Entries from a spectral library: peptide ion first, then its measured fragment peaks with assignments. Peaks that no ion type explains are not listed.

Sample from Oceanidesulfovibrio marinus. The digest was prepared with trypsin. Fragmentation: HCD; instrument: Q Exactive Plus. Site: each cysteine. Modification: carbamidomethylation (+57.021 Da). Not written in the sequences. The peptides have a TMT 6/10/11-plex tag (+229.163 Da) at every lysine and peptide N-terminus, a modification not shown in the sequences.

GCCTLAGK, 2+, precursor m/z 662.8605
230.170, 100% intact tag
287.192, 15% b(1)
376.276, 34% y(1)
433.297, 48% y(2)
447.221, 12% b(2)
504.332, 36% y(3)
617.416, 16% y(4)
653.859, 11% precursor-H2O++
708.300, 22% b(4)
718.464, 12% y(5)
821.383, 18% b(5)
892.422, 19% b(6)
Confidence in the match: 99%